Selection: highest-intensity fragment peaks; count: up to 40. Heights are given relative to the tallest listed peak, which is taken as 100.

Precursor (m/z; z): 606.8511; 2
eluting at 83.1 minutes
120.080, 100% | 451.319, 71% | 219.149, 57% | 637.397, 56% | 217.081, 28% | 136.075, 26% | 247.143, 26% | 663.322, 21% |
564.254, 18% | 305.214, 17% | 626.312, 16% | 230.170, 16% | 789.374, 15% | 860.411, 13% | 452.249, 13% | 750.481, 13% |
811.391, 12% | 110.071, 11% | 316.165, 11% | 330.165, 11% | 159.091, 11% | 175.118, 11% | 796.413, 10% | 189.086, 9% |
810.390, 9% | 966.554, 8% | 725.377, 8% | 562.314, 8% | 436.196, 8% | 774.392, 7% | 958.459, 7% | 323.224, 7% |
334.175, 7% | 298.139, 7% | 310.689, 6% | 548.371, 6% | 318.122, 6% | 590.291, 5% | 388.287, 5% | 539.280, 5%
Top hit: FVSELWK[TMTpro] 98%
Modifications: a TMTpro tag on K7 | Calculated mass: 1211.6875 Da | Mass error: +0.1 ppm | Bonds covered: 5 of 6 | Protein match: Myosin-9 (Myh9, Q8VDD5) | Location: 607-613 | Neutral mass: 1211.688 Da | Order taken from the database: F1-V2
Peak assignments: Imm-F = 120.080; y1 = 451.319; a2 = 219.149; y2 = 637.397; internal-SE = 217.081; b2 = 247.143; intact tag = 305.214; y3 = 750.481; b3-H2O = 316.165; internal-SEL = 330.165; Imm-W = 159.091; internal-SE-CO = 189.086; y5 = 966.554; b3 = 334.175

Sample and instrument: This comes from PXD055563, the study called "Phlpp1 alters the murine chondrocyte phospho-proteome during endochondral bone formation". The sample comes from Mus musculus. Conditions of this sample: material: chondrocytes; extract: total protein (unenriched); fraction: 11. Protease: trypsin. Acquired on Orbitrap Fusion Lumos.